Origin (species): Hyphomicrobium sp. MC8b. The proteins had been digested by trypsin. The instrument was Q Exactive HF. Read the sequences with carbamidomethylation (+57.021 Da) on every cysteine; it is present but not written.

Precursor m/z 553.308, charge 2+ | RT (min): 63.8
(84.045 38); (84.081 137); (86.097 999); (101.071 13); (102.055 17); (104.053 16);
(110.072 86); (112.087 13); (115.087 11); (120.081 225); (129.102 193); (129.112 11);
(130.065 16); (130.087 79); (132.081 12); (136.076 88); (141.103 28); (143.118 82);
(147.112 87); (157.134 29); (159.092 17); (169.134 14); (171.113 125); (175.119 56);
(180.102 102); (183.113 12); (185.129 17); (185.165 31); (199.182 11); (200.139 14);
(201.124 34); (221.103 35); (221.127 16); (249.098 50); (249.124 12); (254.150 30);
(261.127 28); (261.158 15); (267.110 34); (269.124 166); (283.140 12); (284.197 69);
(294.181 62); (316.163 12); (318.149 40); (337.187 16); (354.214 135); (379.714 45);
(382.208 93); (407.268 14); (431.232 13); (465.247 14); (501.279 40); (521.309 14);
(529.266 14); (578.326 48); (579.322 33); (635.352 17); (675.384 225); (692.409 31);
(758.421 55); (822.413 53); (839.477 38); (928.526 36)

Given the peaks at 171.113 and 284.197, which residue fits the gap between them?
The match is leucine or isoleucine (L/I): gap 113.084, residue mass 113.084.

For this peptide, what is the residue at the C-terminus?
K, lysine.

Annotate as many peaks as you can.
84.081: K-NH3 immonium, 86.097: L/I immonium, 104.053: M immonium, 120.081: F immonium, 129.102: y1-H2O, 130.087: y1-NH3, 143.118: a2, 147.112: y1, 171.113: b2, 261.127: int. IM[Oxidation], 261.158: int. IF, 269.124: int. PGN, 284.197: b3, 294.181: y2, 318.149: int. GIM[Oxidation], 382.208: int. PGNI, 407.268: y3, 431.232: b4, 521.309: y4, 578.326: y5, 635.352: b7-CH4SO, 675.384: y6, 758.421: y7-CH4SO, 822.413: y7, 928.526: y9-CH4SO

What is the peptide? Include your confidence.
IGIM[Oxidation]PGNIFK (confidence 99%)